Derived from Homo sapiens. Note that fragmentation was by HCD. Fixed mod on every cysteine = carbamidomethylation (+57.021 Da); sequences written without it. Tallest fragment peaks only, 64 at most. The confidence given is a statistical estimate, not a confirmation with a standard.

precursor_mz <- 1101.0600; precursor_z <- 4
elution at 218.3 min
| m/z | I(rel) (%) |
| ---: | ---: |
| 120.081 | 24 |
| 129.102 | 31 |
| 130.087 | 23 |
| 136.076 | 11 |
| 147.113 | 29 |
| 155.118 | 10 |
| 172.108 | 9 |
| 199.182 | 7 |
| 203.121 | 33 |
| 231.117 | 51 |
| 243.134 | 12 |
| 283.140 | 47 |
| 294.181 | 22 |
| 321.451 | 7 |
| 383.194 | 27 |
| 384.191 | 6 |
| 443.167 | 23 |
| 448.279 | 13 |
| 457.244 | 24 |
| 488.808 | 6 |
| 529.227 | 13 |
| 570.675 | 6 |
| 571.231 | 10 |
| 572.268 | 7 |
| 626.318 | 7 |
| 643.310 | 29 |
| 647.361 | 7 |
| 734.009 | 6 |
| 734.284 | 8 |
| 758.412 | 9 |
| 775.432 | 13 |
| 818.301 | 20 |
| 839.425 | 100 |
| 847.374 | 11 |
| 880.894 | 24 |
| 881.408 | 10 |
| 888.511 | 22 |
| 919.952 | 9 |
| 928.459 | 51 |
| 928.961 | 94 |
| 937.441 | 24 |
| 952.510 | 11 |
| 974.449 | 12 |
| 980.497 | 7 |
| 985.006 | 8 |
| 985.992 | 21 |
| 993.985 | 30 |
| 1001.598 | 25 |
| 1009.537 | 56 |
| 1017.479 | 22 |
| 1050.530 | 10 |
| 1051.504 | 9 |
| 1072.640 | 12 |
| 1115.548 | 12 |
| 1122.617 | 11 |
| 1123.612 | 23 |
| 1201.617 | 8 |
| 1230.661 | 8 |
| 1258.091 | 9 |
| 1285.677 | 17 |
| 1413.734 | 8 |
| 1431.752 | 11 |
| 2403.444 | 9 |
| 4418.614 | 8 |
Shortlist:
1. LLDPNVKSIFVTCGDWDLKVMLPGQCQYLGLPVADYFK at M+1	0.85
PTMs: only the fixed ones
Matched intensity: 57%
Source protein: ERI1 exoribonuclease 3 (ERI3, O43414)
Position in protein: 233-270
Protein's organism: Homo sapiens
Observed mass: 4400.211 Da (M+1 peak)
Residues the ladder does not order: L1-V20, P23-C26, P32-V33
Fragment annotation: 120.081 (F immonium), 129.102 (y1-H2O), 130.087 (y1-NH3), 136.076 (Y immonium), 147.113 (y1), 199.182 (a2), 283.140 (internal PGQ), 294.181 (y2), 383.194 (internal PVAD), 443.167 (internal PGQC), 457.244 (y3), 571.231 (internal PGQCQ), 572.268 (y4), 643.310 (y5), 839.425 (y7), 919.952 (y16-NH3(2+)), 928.459 (y16(2+)), 928.961 (y16(2+) 13C), 952.510 (y8), 985.006 (y17(2+)), 1009.537 (y9), 1050.530 (y18(2+)), 1122.617 (y10), 1123.612 (y10 13C), 1285.677 (y11), 1413.734 (y12)